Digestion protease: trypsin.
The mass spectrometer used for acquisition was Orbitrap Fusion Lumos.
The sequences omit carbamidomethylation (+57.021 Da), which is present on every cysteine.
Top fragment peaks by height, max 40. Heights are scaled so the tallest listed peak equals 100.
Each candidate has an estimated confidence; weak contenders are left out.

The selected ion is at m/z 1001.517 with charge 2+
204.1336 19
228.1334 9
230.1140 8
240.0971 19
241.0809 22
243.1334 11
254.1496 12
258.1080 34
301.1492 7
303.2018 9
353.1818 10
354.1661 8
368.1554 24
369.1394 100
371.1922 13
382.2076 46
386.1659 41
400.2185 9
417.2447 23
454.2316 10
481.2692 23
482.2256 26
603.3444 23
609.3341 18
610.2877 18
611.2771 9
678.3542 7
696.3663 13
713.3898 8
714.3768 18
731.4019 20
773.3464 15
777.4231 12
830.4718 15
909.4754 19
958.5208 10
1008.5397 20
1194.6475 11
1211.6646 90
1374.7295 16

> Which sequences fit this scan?
1. QEQLEYPGVQVQSVNVGK (99%)

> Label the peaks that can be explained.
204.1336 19 y2
228.1334 9 VQ internal
230.1140 8 a2
240.0971 19 b2-H2O
241.0809 22 b2-NH3
243.1334 11 LE internal
254.1496 12 PGV internal
258.1080 34 b2
301.1492 7 SVN internal
303.2018 9 y3
353.1818 10 EQL-H2O internal
354.1661 8 n/a
368.1554 24 b3-H2O
369.1394 100 b3-NH3
371.1922 13 EQL internal
382.2076 46 PGVQ internal
386.1659 41 b3
400.2185 9 y4-NH3
417.2447 23 y4
454.2316 10 n/a
481.2692 23 n/a
482.2256 26 b4-NH3
603.3444 23 y6
609.3341 18 PGVQVQ internal
610.2877 18 n/a
611.2771 9 n/a
678.3542 7 n/a
696.3663 13 n/a
713.3898 8 y7-H2O
714.3768 18 y7-NH3
731.4019 20 y7
773.3464 15 b6-H2O
777.4231 12 n/a
830.4718 15 y8
909.4754 19 n/a
958.5208 10 y9
1008.5397 20 n/a
1194.6475 11 y12-NH3
1211.6646 90 y12
1374.7295 16 y13